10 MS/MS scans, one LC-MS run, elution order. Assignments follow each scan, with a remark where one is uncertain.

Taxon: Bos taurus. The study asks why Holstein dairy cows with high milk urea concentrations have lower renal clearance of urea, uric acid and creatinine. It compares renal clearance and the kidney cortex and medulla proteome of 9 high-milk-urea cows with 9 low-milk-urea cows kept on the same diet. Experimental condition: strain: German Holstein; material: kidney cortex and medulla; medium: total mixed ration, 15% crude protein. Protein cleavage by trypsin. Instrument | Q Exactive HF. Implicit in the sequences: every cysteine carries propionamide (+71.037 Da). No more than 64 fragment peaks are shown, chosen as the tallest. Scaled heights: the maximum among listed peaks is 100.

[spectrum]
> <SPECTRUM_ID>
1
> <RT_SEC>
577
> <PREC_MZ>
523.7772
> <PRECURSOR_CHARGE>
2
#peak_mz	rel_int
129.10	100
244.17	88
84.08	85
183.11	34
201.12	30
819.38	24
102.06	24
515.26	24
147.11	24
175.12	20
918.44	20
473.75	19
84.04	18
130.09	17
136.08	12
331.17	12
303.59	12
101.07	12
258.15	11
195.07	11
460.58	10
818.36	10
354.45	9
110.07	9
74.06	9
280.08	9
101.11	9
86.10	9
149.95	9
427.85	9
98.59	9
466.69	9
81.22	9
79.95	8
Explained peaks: none
Ranking: no peptide assigned

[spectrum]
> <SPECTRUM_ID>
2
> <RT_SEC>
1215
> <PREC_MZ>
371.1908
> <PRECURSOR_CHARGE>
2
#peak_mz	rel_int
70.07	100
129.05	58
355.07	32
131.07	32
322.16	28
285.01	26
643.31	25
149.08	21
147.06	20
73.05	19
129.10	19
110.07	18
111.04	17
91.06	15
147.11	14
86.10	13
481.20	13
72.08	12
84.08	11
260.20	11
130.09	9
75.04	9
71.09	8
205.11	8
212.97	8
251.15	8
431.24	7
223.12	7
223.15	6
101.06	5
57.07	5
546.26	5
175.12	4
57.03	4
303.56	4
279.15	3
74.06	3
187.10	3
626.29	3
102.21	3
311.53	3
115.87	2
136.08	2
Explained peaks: none
Ranking: unknown

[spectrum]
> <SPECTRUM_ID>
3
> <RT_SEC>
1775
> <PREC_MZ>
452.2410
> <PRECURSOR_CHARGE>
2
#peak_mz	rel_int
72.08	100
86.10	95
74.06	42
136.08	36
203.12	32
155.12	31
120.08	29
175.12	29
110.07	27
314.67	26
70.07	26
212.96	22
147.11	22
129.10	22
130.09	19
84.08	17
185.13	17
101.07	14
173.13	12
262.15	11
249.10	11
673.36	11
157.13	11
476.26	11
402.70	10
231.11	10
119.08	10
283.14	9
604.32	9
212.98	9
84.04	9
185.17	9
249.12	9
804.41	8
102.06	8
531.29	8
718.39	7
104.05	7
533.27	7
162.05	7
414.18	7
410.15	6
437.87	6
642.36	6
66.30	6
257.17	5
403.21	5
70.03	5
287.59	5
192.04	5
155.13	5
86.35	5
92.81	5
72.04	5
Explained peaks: none
Ranking: no peptide assigned

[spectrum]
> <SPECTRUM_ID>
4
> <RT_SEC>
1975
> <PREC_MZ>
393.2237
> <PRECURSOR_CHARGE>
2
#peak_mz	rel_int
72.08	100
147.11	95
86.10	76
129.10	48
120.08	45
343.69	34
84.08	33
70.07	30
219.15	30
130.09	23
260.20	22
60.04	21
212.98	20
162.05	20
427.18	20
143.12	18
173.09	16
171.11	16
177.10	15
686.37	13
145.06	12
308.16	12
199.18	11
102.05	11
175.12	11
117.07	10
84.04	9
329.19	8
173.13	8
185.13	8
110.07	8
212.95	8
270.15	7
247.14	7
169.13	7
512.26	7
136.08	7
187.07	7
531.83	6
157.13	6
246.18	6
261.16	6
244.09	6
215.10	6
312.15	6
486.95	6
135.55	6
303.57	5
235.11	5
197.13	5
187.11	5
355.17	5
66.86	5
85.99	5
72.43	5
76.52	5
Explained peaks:
147.11 → y1
260.20 → y2
686.37 → y6
343.69 → y6 2+
197.13 → b2
312.15 → b3
129.10 → y1-H2O
130.09 → y1-NH3
169.13 → a2
187.11 → internal DV-CO
215.10 → internal DV
427.18 → internal PDVD
70.07 → immonium P
72.08 → immonium V
84.08 → immonium K-NH3
86.10 → immonium L/I
Ranking:
- VPDVDIK (low)

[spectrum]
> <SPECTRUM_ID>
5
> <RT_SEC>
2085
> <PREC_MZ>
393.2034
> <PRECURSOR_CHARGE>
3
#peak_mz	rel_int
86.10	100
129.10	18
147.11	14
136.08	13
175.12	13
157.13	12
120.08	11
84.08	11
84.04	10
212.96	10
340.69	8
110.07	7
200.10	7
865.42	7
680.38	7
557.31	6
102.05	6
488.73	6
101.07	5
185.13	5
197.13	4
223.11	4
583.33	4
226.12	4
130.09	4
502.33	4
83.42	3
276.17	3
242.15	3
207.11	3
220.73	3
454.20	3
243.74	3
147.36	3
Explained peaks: none
Ranking: no reliable match

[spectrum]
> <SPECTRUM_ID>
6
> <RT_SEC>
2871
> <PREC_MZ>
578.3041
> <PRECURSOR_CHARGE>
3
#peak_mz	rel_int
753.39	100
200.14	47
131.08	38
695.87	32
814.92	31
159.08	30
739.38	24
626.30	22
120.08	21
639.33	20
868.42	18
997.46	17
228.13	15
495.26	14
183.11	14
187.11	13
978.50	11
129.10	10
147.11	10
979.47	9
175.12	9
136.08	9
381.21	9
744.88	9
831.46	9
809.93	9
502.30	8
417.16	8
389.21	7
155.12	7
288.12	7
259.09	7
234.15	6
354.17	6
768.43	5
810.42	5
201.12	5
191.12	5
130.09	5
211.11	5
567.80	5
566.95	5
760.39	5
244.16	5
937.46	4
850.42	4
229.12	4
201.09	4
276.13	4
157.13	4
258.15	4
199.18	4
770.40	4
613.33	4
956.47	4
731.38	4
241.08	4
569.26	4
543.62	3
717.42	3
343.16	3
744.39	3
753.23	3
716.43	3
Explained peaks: none
Ranking: unidentified

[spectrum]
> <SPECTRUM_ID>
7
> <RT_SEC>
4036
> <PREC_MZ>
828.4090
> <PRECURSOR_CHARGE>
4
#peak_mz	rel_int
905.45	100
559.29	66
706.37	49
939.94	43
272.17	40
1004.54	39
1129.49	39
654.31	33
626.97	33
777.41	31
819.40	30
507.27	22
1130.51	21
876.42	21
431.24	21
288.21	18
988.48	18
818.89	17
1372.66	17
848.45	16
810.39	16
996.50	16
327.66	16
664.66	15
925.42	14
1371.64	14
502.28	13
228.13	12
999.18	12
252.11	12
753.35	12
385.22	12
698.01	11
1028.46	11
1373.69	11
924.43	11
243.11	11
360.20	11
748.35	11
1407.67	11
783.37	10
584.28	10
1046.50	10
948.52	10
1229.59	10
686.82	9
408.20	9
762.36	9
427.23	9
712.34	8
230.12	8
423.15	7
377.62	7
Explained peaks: none
Ranking: no reliable match

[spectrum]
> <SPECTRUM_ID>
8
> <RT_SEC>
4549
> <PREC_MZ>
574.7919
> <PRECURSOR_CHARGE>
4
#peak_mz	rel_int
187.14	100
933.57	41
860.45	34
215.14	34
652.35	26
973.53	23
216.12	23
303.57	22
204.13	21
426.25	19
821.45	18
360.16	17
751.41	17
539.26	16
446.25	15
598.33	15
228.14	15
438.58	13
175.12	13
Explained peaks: none
Ranking: unknown

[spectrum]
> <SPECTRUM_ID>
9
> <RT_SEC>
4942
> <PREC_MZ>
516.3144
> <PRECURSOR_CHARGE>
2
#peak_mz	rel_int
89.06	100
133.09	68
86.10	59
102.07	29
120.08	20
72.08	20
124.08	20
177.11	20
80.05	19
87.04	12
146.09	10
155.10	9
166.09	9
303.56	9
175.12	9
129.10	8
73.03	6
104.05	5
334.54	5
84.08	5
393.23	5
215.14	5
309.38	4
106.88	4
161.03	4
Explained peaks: none
Ranking: unassigned

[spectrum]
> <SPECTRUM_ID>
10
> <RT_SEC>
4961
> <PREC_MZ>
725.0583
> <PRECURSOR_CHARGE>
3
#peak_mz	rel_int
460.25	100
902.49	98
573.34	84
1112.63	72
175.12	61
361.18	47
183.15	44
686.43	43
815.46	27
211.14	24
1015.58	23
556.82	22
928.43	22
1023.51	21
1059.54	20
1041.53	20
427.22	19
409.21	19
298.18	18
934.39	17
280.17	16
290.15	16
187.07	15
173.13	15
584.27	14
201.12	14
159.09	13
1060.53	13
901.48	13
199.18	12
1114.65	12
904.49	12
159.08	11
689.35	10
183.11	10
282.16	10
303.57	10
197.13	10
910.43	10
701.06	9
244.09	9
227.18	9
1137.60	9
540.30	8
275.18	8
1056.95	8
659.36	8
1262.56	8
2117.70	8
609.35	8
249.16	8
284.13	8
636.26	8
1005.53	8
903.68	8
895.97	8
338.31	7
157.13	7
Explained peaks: none
Ranking: unidentified